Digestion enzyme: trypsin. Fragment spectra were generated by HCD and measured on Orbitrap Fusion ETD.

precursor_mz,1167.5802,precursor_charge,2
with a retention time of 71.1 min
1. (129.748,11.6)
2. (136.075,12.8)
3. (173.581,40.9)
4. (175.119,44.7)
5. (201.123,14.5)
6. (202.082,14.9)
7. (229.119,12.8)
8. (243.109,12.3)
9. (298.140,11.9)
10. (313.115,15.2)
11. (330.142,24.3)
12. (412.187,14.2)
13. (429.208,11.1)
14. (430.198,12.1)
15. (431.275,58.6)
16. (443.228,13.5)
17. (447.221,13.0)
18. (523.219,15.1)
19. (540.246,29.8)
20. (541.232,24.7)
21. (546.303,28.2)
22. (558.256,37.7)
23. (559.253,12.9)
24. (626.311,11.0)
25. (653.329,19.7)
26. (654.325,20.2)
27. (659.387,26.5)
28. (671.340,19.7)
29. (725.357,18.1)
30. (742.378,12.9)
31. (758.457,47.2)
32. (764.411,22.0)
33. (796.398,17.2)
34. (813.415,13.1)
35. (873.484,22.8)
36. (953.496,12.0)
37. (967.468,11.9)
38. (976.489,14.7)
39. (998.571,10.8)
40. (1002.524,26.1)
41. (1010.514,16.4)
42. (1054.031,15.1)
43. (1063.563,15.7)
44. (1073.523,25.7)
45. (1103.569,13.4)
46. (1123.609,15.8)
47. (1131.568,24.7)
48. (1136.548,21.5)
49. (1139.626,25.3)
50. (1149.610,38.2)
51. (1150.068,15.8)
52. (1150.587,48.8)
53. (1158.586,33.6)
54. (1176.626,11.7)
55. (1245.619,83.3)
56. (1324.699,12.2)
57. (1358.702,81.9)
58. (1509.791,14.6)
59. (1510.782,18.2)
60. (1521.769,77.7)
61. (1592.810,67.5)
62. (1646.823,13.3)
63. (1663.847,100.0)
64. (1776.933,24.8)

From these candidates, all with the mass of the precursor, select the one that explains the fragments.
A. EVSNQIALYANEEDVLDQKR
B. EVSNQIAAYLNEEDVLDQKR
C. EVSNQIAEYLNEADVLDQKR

Answer B: EVSNQIAAYLNEEDVLDQKR. Matched b and y fragment ions: 17 for A, 21 for B and 14 for C.

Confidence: 99%
Marked peaks: 136.075 -> imm Y | 175.119 -> y1+ | 201.123 -> a2+ | 202.082 -> internal SN | 229.119 -> b2+ | 243.109 -> internal NQ | 298.140 -> b3-H2O+ | 330.142 -> internal SNQ | 412.187 -> b4-H2O+ | 430.198 -> b4+ | 431.275 -> y3+ | 443.228 -> internal SNQI | 540.246 -> b5-H2O+ | 541.232 -> b5-NH3+ | 546.303 -> y4+ | 558.256 -> b5+ | 653.329 -> b6-H2O+ | 659.387 -> y5+ | 671.340 -> b6+ | 725.357 -> b7-NH3+ | 742.378 -> b7+ | 758.457 -> y6+ | 796.398 -> b8-NH3+ | 813.415 -> b8+ | 873.484 -> y7+ | 976.489 -> b9+ | 1002.524 -> y8+ | 1131.568 -> y9+ | 1158.586 -> prec-H2O++ | 1245.619 -> y10+ | 1358.702 -> y11+ | 1521.769 -> y12+ | 1592.810 -> y13+ | 1646.823 -> y14-NH3+ | 1663.847 -> y14+ | 1776.933 -> y15+